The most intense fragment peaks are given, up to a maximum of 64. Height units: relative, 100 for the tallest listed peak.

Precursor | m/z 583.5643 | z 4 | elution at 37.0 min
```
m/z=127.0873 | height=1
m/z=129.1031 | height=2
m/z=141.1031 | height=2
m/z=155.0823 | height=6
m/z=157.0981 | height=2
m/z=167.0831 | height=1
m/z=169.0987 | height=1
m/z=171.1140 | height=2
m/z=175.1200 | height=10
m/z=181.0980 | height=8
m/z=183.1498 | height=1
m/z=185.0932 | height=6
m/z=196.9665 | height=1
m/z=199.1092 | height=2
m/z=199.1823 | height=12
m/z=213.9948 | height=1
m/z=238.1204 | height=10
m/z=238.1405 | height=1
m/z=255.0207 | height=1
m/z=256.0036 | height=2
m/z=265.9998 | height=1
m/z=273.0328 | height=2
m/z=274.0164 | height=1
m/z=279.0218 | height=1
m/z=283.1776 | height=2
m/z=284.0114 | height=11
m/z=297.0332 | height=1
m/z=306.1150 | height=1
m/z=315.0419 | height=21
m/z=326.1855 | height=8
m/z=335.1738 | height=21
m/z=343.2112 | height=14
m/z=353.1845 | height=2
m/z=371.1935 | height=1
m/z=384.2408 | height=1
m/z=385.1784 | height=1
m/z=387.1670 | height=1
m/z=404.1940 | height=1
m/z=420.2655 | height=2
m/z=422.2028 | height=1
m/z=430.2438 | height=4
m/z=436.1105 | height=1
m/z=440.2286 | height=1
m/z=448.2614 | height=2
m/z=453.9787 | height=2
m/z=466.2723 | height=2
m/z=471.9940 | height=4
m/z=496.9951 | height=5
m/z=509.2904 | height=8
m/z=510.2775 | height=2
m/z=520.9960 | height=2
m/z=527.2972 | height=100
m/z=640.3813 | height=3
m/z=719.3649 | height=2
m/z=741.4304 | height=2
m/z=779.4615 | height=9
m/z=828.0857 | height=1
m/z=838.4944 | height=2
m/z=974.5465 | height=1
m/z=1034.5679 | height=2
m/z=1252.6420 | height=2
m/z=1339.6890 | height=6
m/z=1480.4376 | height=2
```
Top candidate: LLNRPAGGPSASMSPGPTIPSPAR (confidence 99%)
Molecular formula: C100H167N31O31S; Calculated monoisotopic mass: 2330.2165 Da; Precursor mass error: +5.0 ppm; Share of listed intensity explained: 66%; Bond coverage: 9 of 23; Protein: ATP synthase mitochondrial F1 complex assembly factor 2 (ATPAF2, Q8N5M1); Location: 15-38; Protein's organism: Homo sapiens; Measured neutral mass: 2330.228 Da
Interpreted peaks: 527.2972 y_5+, 343.2112 y_3+, 199.1823 a_2+, 175.1200 y_1+, 779.4615 b_8+, 181.0980 int(PT-H2O), 326.1855 y_3-NH3+, 509.2904 y_5-H2O+, 185.0932 int(PS), 1339.6890 b_14+, 155.0823 int(GP), 430.2438 y_4+, 640.3813 y_6+, 157.0981 int(PS-CO), 719.3649 y_15-H2O++, 448.2614 y_9++, 741.4304 y_7+, 171.1140 int(PT-CO), 199.1092 int(PT), 353.1845 int(PGPT), 466.2723 int(PGPTI), 141.1031 int(PA-CO), 974.5465 y_10-H2O+, 169.0987 int(PA), 306.1150 int(SMS), 167.0831 int(PS-H2O), 384.2408 int(LNR), 127.0873 int(GP-CO)

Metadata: Sample species: Homo sapiens. Enzymatic digestion was performed using trypsin. Peptide fragmentation: HCD.